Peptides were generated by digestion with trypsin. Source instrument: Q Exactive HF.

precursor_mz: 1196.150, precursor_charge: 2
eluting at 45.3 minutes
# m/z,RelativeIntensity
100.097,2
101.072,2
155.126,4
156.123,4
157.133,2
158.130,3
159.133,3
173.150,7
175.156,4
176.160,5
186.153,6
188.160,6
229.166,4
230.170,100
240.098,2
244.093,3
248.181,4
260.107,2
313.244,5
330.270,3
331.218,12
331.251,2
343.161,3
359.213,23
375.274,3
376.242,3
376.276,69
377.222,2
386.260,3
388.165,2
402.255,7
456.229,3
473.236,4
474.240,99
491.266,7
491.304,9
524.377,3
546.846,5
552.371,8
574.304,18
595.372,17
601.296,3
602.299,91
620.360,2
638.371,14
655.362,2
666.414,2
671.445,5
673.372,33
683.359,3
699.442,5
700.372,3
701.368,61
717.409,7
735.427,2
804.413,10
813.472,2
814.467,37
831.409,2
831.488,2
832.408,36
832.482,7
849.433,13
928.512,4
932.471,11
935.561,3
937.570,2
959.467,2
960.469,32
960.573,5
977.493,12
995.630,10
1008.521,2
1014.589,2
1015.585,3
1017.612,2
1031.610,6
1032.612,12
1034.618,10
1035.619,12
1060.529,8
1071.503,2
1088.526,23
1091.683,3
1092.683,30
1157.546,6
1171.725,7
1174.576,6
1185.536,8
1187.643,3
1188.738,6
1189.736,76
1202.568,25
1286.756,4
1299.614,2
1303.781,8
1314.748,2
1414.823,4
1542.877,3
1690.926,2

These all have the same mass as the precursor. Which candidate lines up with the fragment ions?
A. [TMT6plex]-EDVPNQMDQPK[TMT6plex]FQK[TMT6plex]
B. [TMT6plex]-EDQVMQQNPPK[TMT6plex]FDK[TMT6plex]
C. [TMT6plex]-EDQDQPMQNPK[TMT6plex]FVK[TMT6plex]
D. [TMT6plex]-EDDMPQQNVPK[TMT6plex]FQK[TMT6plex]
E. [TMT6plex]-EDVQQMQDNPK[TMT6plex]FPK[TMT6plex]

Answer: B

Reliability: 99%
Fragment assignments: 376.276 = y1, 491.304 = y2, 638.371 = y3, 995.630 = y4, 1092.683 = y5, 1189.736 = y6, 1303.781 = y7, 1690.926 = y10, 359.213 = b1, 474.240 = b2, 602.299 = b3, 701.368 = b4, 832.408 = b5, 960.469 = b6, 1088.526 = b7, 1202.568 = b8, 1299.614 = b9, 1008.521 = b13++, 620.360 = y3-H2O, 1171.725 = y6-H2O, 1286.756 = y7-NH3, 1414.823 = y8-NH3, 1542.877 = y9-NH3, 456.229 = b2-H2O, 683.359 = b4-H2O, 1071.503 = b7-NH3, 1185.536 = b8-NH3, 331.218 = a1, 574.304 = a3, 673.372 = a4, 804.413 = a5, 932.471 = a6, 1060.529 = a7, 1174.576 = a8, 1187.643 = p-NH3++, 244.093 = internal-DQ, 260.107 = internal-MQ, 343.161 = internal-DQV, 388.165 = internal-MQQ, 552.371 = internal-PPK[TMT6plex], 666.414 = internal-NPPK[TMT6plex], 699.442 = internal-PPK[TMT6plex]F, 717.409 = internal-PK[TMT6plex]FD, 814.467 = internal-PPK[TMT6plex]FD, 101.072 = immonium Q, 230.170 = cleaved tag